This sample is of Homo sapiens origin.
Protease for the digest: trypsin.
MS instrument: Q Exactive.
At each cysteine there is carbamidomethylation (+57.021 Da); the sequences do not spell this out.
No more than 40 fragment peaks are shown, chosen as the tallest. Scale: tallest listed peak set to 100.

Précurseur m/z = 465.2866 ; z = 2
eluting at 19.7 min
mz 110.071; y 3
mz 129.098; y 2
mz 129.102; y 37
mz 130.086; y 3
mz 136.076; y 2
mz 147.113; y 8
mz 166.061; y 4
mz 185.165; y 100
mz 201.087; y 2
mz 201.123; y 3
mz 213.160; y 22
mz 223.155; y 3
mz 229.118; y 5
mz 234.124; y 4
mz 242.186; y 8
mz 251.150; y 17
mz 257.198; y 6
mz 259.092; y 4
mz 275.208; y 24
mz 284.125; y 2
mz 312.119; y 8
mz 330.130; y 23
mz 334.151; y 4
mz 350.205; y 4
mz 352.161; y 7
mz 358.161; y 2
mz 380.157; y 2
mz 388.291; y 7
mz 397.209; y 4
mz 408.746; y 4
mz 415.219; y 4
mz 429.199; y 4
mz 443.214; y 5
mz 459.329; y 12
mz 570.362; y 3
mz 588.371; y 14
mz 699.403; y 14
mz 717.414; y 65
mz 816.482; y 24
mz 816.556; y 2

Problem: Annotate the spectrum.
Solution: y1 = 147.113; y2 = 275.208; y5 = 588.371; y6 = 717.414; y7 = 816.482; y7(2+) = 408.746; b2 = 213.160; y1-H2O = 129.102; y1-NH3 = 130.086; y2-H2O = 257.198; y5-H2O = 570.362; y6-H2O = 699.403; y6-H2O(2+) = 350.205; a2 = 185.165; EA internal = 201.087; VE-CO internal = 201.123; VE internal = 229.118; EAIE internal = 443.214

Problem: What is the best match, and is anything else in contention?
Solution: LVEAIEKK (high)

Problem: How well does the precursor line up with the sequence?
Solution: The mass error is -0.7 ppm, as the calculated m/z is 465.2869.